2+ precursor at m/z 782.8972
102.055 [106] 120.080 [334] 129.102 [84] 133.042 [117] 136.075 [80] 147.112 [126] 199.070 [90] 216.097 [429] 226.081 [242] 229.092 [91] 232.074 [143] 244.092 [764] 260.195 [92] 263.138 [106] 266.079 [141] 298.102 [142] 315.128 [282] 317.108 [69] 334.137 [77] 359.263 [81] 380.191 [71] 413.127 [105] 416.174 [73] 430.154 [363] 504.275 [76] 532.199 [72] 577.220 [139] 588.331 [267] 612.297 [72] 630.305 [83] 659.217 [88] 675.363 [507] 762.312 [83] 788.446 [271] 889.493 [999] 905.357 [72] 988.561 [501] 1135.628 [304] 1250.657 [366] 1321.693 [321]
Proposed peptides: {"NEADFVTLSGGDVLK": 0.99}
Calculated monoisotopic mass: 1563.7781 Da
Intensity explained: 83%
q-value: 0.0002
Source protein: Melanotransferrin-like (LOC116303713, A0A6P8IS45)
Location: 75-89
Specificity: one end was not made by the enzyme
Annotation:
102.055 [106](imm(E)) 120.080 [334](imm(F)) 129.102 [84](y1-H2O) 133.042 [117](n/a) 136.075 [80](n/a) 147.112 [126](y1) 199.070 [90](n/a) 216.097 [429](a2) 226.081 [242](b2-H2O) 229.092 [91](n/a) 232.074 [143](n/a) 244.092 [764](b2) 260.195 [92](y2) 263.138 [106](n/a) 266.079 [141](n/a) 298.102 [142](b3-NH3) 315.128 [282](b3) 317.108 [69](internal-SGGD) 334.137 [77](internal-ADF) 359.263 [81](y3) 380.191 [71](n/a) 413.127 [105](b4-NH3) 416.174 [73](n/a) 430.154 [363](b4) 504.275 [76](n/a) 532.199 [72](n/a) 577.220 [139](b5) 588.331 [267](y6) 612.297 [72](n/a) 630.305 [83](n/a) 659.217 [88](n/a) 675.363 [507](y7) 762.312 [83](n/a) 788.446 [271](y8) 889.493 [999](y9) 905.357 [72](n/a) 988.561 [501](y10) 1135.628 [304](y11) 1250.657 [366](y12) 1321.693 [321](y13)

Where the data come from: Organism: Actinia fragacea. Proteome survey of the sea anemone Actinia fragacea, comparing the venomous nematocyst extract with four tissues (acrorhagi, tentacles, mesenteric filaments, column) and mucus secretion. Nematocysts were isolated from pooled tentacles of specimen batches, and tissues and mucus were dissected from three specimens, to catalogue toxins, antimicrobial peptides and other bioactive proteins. Conditions of this sample: extract: SDT buffer protein extract, trypsin digest. The proteins underwent trypsin digestion. The experiment used Q Exactive HF as its mass spectrometer.